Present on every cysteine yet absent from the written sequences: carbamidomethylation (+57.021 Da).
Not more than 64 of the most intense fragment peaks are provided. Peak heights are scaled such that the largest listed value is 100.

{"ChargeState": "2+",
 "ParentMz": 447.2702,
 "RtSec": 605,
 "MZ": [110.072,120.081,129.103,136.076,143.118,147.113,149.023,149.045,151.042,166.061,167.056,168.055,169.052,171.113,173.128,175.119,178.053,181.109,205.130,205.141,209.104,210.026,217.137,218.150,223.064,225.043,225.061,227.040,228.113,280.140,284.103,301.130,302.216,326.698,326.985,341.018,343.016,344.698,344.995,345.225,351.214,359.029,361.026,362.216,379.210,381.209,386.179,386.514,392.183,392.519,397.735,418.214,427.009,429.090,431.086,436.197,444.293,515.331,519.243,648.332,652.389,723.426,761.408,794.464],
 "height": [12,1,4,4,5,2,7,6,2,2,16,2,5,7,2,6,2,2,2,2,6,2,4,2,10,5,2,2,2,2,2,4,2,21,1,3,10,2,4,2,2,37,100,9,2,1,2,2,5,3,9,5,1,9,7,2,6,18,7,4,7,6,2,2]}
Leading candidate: GLAHQIVR
Estimated confidence: fairly high
Other candidates: nothing close
Elemental formula: C39H68N14O10; Calculated mass: 892.5243 Da; Mass error: +1.7 ppm; Share of listed intensity explained: 22%; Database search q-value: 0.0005; From protein: Putative uncharacterized protein C19orf81 (C19orf81, C9J6K1); Organism: Homo sapiens; Measured neutral mass: 892.526 Da; Order not shown by the fragments: G1-L2, Q5-V7
Ion assignments: 110.07 -> H immonium; 143.12 -> a(2); 171.11 -> b(2); 175.12 -> y(1); 326.70 -> y(5)++; 351.21 -> a(4); 362.22 -> y(6)++; 379.21 -> b(4); 515.33 -> y(4); 652.39 -> y(5); 723.43 -> y(6)

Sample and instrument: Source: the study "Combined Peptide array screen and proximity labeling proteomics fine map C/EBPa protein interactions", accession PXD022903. The sample derives from Homo sapiens. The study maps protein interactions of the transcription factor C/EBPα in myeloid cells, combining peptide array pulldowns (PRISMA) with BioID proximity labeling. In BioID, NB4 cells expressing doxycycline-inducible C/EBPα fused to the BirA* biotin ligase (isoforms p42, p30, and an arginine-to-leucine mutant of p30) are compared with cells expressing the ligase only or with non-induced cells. Conditions of this sample: strain: NB4; material: cells; extract: neutravidin pulldown of biotinylated proteins; method: BioID, label-free DDA, Q Exactive HF-X. Digest: trypsin. The spectra were recorded with HCD fragmentation.